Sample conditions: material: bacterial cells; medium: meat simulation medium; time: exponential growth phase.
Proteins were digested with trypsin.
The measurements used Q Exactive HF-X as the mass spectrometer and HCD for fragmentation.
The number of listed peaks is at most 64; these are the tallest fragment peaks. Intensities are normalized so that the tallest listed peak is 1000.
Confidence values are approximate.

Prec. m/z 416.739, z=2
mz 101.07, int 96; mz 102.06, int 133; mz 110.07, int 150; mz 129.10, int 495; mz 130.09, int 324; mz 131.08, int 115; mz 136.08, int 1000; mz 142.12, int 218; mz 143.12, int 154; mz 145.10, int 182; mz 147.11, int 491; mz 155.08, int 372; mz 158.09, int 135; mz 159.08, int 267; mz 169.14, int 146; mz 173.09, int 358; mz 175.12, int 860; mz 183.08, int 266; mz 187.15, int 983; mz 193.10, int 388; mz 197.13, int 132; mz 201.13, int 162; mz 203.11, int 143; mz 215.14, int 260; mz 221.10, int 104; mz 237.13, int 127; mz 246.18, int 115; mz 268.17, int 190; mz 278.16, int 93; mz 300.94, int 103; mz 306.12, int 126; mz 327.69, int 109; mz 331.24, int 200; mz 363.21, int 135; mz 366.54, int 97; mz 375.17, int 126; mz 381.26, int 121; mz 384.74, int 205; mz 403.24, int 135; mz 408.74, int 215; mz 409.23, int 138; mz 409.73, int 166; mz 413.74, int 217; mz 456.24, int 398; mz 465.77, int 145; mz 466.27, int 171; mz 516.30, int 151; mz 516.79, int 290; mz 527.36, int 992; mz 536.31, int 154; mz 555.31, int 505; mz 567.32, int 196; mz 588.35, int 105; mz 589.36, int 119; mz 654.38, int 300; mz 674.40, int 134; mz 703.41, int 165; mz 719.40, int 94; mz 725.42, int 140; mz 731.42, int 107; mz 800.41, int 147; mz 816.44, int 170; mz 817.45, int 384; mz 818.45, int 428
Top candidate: TGM[Oxidation]PVALK
Confidence: 99%
Elemental formula: C36H65N9O11S | Calculated mass: 831.4524 Da | Explained intensity: 22% | From protein: 3-deoxy-7-phosphoheptulonate synthase (aroF, A0AAW9JVY2) | Precursor neutral mass: 831.463 Da | Order taken from the database: P4-V5, A6-L7
Assignments: y1-H2O 129.10 | y1-NH3 130.09 | a2 131.08 | y1 147.11 | b2 159.08 | b3 306.12 | y3 331.24 | prec-CH4SO²⁺ 384.74 | y5 527.36 | y6 674.40 | y7 731.42